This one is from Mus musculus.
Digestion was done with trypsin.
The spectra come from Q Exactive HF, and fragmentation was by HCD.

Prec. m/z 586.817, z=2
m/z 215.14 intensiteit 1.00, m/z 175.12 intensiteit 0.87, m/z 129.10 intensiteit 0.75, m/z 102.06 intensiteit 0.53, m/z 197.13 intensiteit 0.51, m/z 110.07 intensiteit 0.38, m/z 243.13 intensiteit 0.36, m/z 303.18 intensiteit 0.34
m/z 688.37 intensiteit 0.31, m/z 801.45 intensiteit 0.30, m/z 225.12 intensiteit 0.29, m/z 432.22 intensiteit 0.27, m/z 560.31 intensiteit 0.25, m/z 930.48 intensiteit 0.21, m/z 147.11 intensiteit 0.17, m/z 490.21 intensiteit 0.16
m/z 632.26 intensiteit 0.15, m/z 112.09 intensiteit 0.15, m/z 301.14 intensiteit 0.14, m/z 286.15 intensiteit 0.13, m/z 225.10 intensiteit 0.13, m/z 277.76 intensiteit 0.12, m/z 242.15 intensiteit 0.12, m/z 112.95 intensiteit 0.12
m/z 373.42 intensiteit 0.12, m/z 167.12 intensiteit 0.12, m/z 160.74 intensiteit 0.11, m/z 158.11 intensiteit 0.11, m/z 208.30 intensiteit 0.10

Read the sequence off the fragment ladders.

Precursor record: m/z 586.817 | charge 2+ | neutral mass 1171.619 Da.

For the y series, read from the C-terminus and start from water plus a proton (19.018):
y1 175.12: +156.10 = R
y2 303.18: +128.06 = Q
y3 432.22: +129.04 = E
y4 560.31: +128.09 = K
y5 688.37: +128.06 = Q
y6 801.45: +113.08 = L/I
Last y ion to MH+: 371.18 = an open gap

These steps get as far as [371.18]LQKEQR, leaving the gaps open. Read L as L or I.

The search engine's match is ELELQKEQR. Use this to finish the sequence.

- ELE: calculated 371.169, observed 371.18
Peptide mass: 1171.620 Da (calculated).

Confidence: very high
Ion assignments:
ion	m/z
y1	175.12
y2	303.18
y3	432.22
y4	560.31
y5	688.37
y6	801.45
b2	243.13
y2-NH3	286.15
b2-H2O	225.12
a1	102.06
a2	215.14
int LQ	242.15
imm. R-NH3	112.09